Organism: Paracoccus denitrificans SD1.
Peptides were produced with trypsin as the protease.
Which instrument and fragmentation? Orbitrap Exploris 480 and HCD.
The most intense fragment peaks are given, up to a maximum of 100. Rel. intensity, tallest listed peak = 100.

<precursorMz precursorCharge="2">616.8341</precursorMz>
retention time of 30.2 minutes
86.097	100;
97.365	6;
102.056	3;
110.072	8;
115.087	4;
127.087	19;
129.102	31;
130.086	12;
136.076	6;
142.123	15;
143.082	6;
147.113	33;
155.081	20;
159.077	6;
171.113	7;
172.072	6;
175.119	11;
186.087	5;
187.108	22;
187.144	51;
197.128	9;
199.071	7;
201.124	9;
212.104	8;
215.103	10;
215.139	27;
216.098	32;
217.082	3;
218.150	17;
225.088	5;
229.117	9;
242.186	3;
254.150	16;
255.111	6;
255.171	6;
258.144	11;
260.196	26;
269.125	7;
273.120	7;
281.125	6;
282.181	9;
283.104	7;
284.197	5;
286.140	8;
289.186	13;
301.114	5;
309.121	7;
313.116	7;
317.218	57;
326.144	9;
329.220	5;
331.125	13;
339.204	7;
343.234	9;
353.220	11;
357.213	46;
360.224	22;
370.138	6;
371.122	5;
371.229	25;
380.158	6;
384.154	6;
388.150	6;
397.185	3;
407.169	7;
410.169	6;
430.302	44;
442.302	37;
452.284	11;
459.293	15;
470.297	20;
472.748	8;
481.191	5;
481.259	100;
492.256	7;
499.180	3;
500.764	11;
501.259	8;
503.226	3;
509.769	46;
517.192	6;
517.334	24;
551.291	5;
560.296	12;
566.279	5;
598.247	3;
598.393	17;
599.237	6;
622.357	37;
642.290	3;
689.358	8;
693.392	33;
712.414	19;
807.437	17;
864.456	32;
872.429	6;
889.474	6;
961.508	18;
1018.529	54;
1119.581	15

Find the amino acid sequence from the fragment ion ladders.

The precursor, m/z 616.8341 with charge state 2+, has neutral mass 1231.654 Da.

For the y series, read from the C-terminus and start from water plus a proton (19.018):
y1 147.113: +128.095 = K
y2 218.150: +71.037 = A
y3 289.186: +71.036 = A
y4 360.224: +71.038 = A
y5 459.293: +99.069 = V
y6 622.357: +163.064 = Y
y7 693.392: +71.035 = A
y8 807.437: +114.045 = N
y9 864.456: +57.019 = G
y10 961.508: +97.052 = P
y11 1018.529: +57.021 = G
y12 1119.581: +101.052 = T
MH+ - last y ion: 113.08 = L/I

Sequence matched: ITGPGNAYVAAAK (theoretical mass 1231.656 Da). The steps do not tell L from I, so the letters chosen there are not shown by the ladders.

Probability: 0.99
Identified fragments:
ion	m/z
imm L/I	86.097
y(10)++	481.259
y(11)	1018.529
a(2)	187.144
y(11)++	509.769
y(6)	622.357
y(7)	693.392
y(1)	147.113
y(9)	864.456
y(1)-H2O	129.102
b(2)	215.139
y(4)	360.224
internal-GP	155.081
internal-GP-CO	127.087
y(10)	961.508
y(2)	218.150
y(8)	807.437
b(3)-H2O	254.150
y(12)	1119.581
y(5)	459.293
y(3)	289.186
y(1)-NH3	130.086
y(12)++	560.296
y(2)-NH3	201.124
internal-GPGN	326.144
b(2)-H2O	197.128
internal-GPG	212.104
y(10)-NH3++	472.748
y(11)-NH3++	501.259
internal-VA	171.113
internal-PGN	269.125
internal-GN	172.072
internal-AA	143.082
internal-TG	159.077
imm Y	136.076
y(12)-H2O++	551.291
internal-NA	186.087
internal-AA-CO	115.087
internal-PGNAY	503.226